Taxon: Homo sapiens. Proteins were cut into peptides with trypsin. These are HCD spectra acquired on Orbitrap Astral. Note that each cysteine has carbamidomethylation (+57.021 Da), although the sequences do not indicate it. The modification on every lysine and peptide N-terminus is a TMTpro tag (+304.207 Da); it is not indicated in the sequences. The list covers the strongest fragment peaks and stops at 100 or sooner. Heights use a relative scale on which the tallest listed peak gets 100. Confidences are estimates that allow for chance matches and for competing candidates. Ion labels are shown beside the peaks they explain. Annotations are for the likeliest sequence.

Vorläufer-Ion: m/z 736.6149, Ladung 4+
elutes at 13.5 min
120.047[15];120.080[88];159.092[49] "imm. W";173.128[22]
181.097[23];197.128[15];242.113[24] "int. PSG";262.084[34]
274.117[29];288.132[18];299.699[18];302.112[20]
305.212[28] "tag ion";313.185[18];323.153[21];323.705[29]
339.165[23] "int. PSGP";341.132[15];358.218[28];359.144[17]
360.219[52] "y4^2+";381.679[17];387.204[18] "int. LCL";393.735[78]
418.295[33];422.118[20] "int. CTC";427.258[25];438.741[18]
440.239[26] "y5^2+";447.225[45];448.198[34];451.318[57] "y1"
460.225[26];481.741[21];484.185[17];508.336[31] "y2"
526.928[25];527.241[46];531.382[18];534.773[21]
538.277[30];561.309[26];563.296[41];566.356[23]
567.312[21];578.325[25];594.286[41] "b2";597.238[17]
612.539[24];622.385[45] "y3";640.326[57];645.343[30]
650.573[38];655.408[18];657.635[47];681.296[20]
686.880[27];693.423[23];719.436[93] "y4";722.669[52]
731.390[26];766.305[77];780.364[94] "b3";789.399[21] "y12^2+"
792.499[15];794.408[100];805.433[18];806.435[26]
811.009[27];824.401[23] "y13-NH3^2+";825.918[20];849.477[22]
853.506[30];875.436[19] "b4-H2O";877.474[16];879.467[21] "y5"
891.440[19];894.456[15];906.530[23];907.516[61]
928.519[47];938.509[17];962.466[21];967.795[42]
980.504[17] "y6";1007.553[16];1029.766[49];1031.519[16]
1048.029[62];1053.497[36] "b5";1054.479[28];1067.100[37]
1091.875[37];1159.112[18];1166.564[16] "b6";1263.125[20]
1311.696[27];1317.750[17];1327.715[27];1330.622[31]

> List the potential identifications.
CEWLCLLSPSGPVCTCPNGK
Reliability: 0.99